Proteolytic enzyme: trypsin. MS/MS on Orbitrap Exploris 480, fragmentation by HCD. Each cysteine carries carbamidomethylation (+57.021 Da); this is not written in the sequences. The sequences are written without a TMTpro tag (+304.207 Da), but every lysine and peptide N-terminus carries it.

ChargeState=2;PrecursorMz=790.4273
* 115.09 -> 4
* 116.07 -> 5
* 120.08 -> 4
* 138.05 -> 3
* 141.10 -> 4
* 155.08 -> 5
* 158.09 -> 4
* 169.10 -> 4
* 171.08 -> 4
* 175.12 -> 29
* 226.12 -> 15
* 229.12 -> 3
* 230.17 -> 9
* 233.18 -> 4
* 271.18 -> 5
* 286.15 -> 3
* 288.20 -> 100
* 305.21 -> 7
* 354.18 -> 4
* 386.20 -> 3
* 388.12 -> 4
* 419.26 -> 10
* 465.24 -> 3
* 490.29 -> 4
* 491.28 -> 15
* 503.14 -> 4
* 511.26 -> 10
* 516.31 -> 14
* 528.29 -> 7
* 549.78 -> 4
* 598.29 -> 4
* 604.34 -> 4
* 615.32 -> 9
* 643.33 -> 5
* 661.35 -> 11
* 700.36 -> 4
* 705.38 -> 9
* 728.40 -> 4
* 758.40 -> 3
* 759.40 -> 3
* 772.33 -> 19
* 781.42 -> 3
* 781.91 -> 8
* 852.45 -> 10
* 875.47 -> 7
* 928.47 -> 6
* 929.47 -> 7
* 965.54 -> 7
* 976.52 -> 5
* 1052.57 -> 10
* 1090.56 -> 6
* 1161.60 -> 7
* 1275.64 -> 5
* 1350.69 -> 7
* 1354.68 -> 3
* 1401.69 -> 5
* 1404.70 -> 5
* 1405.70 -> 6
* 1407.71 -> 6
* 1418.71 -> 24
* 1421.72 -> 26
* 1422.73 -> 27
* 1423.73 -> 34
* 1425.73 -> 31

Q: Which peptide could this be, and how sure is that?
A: NANTFISPQQR [0.99]

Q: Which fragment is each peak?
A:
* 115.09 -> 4 unassigned
* 116.07 -> 5 unassigned
* 120.08 -> 4 immonium F
* 138.05 -> 3 unassigned
* 141.10 -> 4 unassigned
* 155.08 -> 5 unassigned
* 158.09 -> 4 y1-NH3
* 169.10 -> 4 unassigned
* 171.08 -> 4 unassigned
* 175.12 -> 29 y1
* 226.12 -> 15 unassigned
* 229.12 -> 3 unassigned
* 230.17 -> 9 unassigned
* 233.18 -> 4 unassigned
* 271.18 -> 5 unassigned
* 286.15 -> 3 y2-NH3
* 288.20 -> 100 unassigned
* 305.21 -> 7 intact tag
* 354.18 -> 4 int. PQQ
* 386.20 -> 3 unassigned
* 388.12 -> 4 unassigned
* 419.26 -> 10 b1
* 465.24 -> 3 unassigned
* 490.29 -> 4 b2
* 491.28 -> 15 unassigned
* 503.14 -> 4 unassigned
* 511.26 -> 10 y4-NH3
* 516.31 -> 14 unassigned
* 528.29 -> 7 y4
* 549.78 -> 4 unassigned
* 598.29 -> 4 y5-NH3
* 604.34 -> 4 b3
* 615.32 -> 9 y5
* 643.33 -> 5 unassigned
* 661.35 -> 11 unassigned
* 700.36 -> 4 unassigned
* 705.38 -> 9 b4
* 728.40 -> 4 y6
* 758.40 -> 3 unassigned
* 759.40 -> 3 unassigned
* 772.33 -> 19 unassigned
* 781.42 -> 3 parent-H2O++
* 781.91 -> 8 parent-NH3++
* 852.45 -> 10 b5
* 875.47 -> 7 y7
* 928.47 -> 6 unassigned
* 929.47 -> 7 unassigned
* 965.54 -> 7 b6
* 976.52 -> 5 y8
* 1052.57 -> 10 b7
* 1090.56 -> 6 y9
* 1161.60 -> 7 y10
* 1275.64 -> 5 unassigned
* 1350.69 -> 7 unassigned
* 1354.68 -> 3 unassigned
* 1401.69 -> 5 unassigned
* 1404.70 -> 5 unassigned
* 1405.70 -> 6 unassigned
* 1407.71 -> 6 unassigned
* 1418.71 -> 24 unassigned
* 1421.72 -> 26 unassigned
* 1422.73 -> 27 unassigned
* 1423.73 -> 34 unassigned
* 1425.73 -> 31 unassigned

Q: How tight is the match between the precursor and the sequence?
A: Theoretical m/z = 790.4292, thus error = -2.4 ppm.

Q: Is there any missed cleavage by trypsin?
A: Missed sites: 0.